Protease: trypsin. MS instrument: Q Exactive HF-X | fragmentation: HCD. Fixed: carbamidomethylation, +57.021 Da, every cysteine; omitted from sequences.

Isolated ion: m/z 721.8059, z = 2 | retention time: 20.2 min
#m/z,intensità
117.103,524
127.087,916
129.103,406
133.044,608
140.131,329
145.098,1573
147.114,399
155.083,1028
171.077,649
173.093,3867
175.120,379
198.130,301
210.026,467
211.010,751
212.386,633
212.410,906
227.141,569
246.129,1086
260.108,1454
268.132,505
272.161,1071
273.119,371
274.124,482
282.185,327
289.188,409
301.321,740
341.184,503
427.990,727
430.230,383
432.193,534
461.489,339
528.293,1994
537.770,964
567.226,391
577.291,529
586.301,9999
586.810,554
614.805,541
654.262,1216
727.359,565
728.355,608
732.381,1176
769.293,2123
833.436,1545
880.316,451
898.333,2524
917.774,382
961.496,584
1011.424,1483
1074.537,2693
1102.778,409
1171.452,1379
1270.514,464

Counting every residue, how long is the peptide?
A total of 12 residues.

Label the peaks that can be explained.
y1 +K	147.11
y4 +CME	567.23
y5 +S	654.26
y6 +N[Deamidated]	769.29
y7 +E	898.33
y8 +I	1011.42
y9 +C	1171.45
y10 +V	1270.51
b2 +TA	173.09
b3 +V	272.16
b4 +C	432.19
y1-H2O	129.10
y7-H2O	880.32
b2-H2O	155.08
a2	145.10
imm C(cam)	133.04

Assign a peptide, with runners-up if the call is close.
  TAVCIEN[Deamidated]SCMEK - 0.99

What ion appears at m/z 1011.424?
m/z 1011.424 is due to y8, that is, the last 8 residues (IENSCMEK), charge 1+.

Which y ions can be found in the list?
y1, y4, y5, y6, y7, y8, y9 and y10.

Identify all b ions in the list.
b2, b3 and b4.

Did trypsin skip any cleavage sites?
It has none.